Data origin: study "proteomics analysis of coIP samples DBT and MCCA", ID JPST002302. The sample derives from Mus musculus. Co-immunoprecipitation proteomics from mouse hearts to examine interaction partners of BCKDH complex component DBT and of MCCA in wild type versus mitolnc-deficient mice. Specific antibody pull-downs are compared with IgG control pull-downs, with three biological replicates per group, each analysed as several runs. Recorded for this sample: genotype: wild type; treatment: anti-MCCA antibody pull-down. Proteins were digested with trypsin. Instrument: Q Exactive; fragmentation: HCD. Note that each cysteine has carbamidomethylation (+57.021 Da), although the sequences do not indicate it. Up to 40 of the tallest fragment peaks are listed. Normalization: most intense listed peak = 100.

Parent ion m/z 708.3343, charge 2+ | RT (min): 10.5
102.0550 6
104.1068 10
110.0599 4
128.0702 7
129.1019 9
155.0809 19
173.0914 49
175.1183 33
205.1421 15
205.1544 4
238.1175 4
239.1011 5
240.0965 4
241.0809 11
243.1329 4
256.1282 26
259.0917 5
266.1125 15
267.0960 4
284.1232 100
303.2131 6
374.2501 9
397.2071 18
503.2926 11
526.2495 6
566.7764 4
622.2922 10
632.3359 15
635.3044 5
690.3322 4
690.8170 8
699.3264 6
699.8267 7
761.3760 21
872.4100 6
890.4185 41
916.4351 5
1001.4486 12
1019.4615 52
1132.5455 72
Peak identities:
175.1183: y(1)
303.2131: y(2)
374.2501: y(3)
503.2926: y(4)
632.3359: y(5)
761.3760: y(6)
890.4185: y(7)
1019.4615: y(8)
1132.5455: y(9)
566.7764: y(9) 2+
284.1232: b(2)
397.2071: b(3)
526.2495: b(4)
872.4100: y(7)-H2O
1001.4486: y(8)-H2O
622.2922: y(10)-NH3 2+
266.1125: b(2)-H2O
267.0960: b(2)-NH3
128.0702: a(1)
256.1282: a(2)
699.3264: parent-H2O 2+
699.8267: parent-NH3 2+
241.0809: internal-EE-H2O
243.1329: internal-LE
259.0917: internal-EE
102.0550: imm. E
Candidate: (+26.02)-EQLEEEEEAKR
Match probability: 0.85
Next best: other - 0.15
Modified residues: an acetaldehyde adduct on the N-terminus; Error: -2.5 ppm; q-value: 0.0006; Protein's organism: Mus musculus; Neutral mass: 1414.654 Da; Residues the ladder does not order: E1-Q2